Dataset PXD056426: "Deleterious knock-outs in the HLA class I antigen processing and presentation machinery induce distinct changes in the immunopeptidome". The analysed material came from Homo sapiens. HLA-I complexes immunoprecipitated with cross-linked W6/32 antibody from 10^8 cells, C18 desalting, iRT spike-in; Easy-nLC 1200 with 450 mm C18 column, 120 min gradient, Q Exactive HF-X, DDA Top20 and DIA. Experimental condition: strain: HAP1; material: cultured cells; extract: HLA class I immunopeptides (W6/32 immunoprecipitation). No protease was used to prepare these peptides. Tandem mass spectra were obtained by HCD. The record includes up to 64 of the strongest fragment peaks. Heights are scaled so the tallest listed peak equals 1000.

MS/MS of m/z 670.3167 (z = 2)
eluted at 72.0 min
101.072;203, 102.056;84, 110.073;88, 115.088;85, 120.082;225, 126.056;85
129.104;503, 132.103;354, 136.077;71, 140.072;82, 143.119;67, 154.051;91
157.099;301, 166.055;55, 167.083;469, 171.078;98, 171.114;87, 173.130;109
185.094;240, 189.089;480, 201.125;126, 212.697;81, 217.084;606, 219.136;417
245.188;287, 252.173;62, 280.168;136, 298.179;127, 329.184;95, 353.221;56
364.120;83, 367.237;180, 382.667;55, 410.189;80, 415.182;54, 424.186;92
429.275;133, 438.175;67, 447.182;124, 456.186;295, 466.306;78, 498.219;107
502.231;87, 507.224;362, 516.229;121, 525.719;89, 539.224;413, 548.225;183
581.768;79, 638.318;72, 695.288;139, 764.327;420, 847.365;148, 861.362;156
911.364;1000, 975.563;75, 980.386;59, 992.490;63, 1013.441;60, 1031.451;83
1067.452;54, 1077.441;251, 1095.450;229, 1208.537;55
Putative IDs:
1) SEFREDM[+15.9949]PSIL (prob. 90%)
Theoretical neutral mass: 1338.6126 Da
Intensity explained: 62%
Bond coverage: 5 of 10
Protein: THO complex subunit 2 (THOC2, Q8NI27)
Location: 74-84
Protein's organism: Homo sapiens
Measured neutral mass: 1338.619 Da
Order taken from the database: S1-E2, F3-D6, P8-S9
Peak annotations:
m/z 132.103: y1
m/z 245.188: y2
m/z 429.275: y4
m/z 217.084: b2
m/z 764.327: b6
m/z 382.667: b6²⁺
m/z 911.364: b7
m/z 456.186: b7²⁺
m/z 1095.450: b9
m/z 548.225: b9²⁺
m/z 1208.537: b10
m/z 847.365: b7-CH4SO
m/z 447.182: b7-H2O²⁺
m/z 1031.451: b9-CH4SO
m/z 1077.441: b9-H2O
m/z 539.224: b9-H2O²⁺
m/z 189.089: a2
m/z 1067.452: a9
m/z 638.318: prec-CH4SO²⁺
m/z 157.099: int(PS-CO)
m/z 167.083: int(PS-H2O)
m/z 173.130: int(SI-CO)
m/z 185.094: int(PS)
m/z 201.125: int(SI)
m/z 280.168: int(PSI-H2O)
m/z 298.179: int(PSI)
m/z 102.056: imm. E
m/z 120.082: imm. F